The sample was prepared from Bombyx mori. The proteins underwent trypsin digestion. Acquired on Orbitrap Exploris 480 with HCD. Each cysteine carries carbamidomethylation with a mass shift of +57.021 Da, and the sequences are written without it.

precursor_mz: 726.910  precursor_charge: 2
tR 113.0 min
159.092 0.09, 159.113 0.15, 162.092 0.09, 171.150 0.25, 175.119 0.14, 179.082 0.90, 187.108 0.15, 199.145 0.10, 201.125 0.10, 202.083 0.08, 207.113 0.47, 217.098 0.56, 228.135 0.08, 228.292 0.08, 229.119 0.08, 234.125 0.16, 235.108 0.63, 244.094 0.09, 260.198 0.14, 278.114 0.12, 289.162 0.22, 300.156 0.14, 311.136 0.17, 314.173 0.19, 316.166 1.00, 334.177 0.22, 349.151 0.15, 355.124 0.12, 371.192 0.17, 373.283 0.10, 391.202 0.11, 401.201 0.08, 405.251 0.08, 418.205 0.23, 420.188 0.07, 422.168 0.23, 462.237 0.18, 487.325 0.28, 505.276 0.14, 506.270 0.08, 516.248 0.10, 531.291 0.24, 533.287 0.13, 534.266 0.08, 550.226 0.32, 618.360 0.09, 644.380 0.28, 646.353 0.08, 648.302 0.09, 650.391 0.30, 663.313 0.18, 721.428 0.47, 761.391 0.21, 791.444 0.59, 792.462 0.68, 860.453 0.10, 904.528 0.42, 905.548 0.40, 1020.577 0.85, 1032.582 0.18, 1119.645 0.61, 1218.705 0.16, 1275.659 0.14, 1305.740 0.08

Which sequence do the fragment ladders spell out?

Given a precursor m/z of 726.910 and a charge of 2+, the neutral mass equals 1451.805 Da.

y ladder as read from the C-terminus, with water plus a proton (19.018) as the base:
y2 260.198: +241.180 = a gap consistent with K + L/I
y3 373.283: +113.085 = L/I
y4 487.325: +114.042 = N
y5 650.391: +163.066 = Y
y6 721.428: +71.037 = A
y7 792.462: +71.034 = A
y8 905.548: +113.086 = L/I
y9 1020.577: +115.029 = D
y10 1119.645: +99.068 = V
y11 1218.705: +99.060 = V
y12 1305.740: +87.035 = S
What remains between the final y ion and the whole peptide (MH+)? 147.07 = F

b-ion ladder, read starting at the N-terminus, from a single proton (1.007):
b2 235.108: +234.101 = a gap consistent with A + Y, or F + S, or H + P
b3 334.177: +99.069 = V

Reading, N- to C-terminus: FSVVDLAAYNL<241.180> (unresolved stretches are given as masses). I and L are not distinguished.

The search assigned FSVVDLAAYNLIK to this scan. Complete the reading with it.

IK weighs 241.179, for the gap of 241.180.
Total: 1451.802 Da calculated, 1451.805 Da from the precursor.

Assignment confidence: 99%
Interpreted peaks:
260.198 → y2
373.283 → y3
487.325 → y4
650.391 → y5
721.428 → y6
792.462 → y7
905.548 → y8
1020.577 → y9
1119.645 → y10
1218.705 → y11
1305.740 → y12
235.108 → b2
334.177 → b3
644.380 → y12-H2O^2
217.098 → b2-H2O
316.166 → b3-H2O
207.113 → a2
159.113 → SV-CO internal
171.150 → VV-CO internal
187.108 → SV internal
199.145 → VV internal
201.125 → DL-CO internal
228.135 → NL internal
229.119 → DL internal
278.114 → YN internal
300.156 → DLA internal
314.173 → VVD internal
349.151 → AYN internal
371.192 → DLAA internal
401.201 → SVVD internal
420.188 → AAYN internal
462.237 → AYNL internal